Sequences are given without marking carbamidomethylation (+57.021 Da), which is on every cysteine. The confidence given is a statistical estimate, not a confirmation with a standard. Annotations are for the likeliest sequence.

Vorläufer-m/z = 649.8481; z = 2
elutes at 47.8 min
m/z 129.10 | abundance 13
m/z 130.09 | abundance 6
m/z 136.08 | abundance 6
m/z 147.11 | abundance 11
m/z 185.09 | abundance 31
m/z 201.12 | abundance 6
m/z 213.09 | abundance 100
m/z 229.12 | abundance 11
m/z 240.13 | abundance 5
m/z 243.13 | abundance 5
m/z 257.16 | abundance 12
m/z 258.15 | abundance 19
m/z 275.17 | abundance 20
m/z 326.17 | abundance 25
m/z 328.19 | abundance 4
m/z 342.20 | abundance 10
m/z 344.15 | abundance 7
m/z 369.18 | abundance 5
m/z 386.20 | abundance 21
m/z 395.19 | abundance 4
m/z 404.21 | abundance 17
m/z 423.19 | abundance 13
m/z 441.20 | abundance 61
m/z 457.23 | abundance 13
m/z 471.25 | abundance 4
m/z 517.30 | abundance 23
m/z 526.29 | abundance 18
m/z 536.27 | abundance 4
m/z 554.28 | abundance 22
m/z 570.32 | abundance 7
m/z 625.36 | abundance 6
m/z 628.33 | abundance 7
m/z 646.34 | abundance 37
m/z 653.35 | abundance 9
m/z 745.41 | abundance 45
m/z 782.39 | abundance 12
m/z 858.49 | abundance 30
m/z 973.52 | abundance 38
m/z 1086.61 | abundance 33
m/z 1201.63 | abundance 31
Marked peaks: 213.09 is b2, 441.20 is b4, 745.41 is y6, 973.52 is y8, 646.34 is y5, 1086.61 is y9, 185.09 is a2, 1201.63 is y10, 858.49 is y7, 326.17 is b3, 517.30 is y4, 554.28 is b5, 386.20 is y3-H2O, 275.17 is y2, 258.15 is y2-NH3, 526.29 is a5, 404.21 is y3, 129.10 is y1-H2O, 423.19 is b4-H2O, 457.23 is internal DLDL, 782.39 is b7, 257.16 is y2-H2O, 229.12 is internal DL, 147.11 is y1, 342.20 is internal LDL, 653.35 is b6, 344.15 is internal DLD, 628.33 is y5-H2O, 201.12 is internal DL-CO, 130.09 is y1-NH3, 625.36 is a6, 243.13 is internal EI, 536.27 is b5-H2O, 328.19 is internal DLV, 471.25 is internal VEIE
Possible sequences:
- PDLDLVEIEQK	almost certain, 99%
Modifications: none
Monoisotopic mass: 1297.6765 Da
Bonds covered: 10 of 10
Protein: Sorting nexin-9 (SNX9, Q9Y5X1)
Protein positions: 388-398
Protein's organism: Homo sapiens
Order not shown by the fragments: none

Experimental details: The specimen is from Homo sapiens. Fragmentation mode: HCD.